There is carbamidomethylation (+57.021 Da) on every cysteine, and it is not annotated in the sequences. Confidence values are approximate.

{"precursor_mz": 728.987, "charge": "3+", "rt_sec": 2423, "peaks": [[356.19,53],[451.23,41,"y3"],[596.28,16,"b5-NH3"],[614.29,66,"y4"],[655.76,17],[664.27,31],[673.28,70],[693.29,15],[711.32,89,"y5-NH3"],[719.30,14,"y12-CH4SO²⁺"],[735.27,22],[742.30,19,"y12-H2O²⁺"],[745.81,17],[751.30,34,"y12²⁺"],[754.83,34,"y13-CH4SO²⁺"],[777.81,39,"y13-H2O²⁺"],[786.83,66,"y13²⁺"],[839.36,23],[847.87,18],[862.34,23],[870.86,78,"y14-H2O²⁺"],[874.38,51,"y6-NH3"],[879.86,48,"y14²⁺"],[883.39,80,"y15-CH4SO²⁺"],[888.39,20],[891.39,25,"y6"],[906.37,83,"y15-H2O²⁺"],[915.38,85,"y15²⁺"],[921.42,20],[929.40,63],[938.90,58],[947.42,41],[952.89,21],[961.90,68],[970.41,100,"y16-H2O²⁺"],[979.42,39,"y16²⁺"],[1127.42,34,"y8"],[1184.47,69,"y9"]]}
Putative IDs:
1) NLQAWAGLM[+15.9949]GPDYNYFER with an aluminium ion in place of three protons (+23.958 Da); the site is not settled: fairly confident, 85%

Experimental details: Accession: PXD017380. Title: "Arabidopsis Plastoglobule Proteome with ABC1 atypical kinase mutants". This one is from Arabidopsis thaliana. Sample details: strain: Col-0; time: 2.5 weeks growth; medium: soil, 16 hour photoperiod. For digestion, trypsin was used. Acquisition instrument: Q Exactive.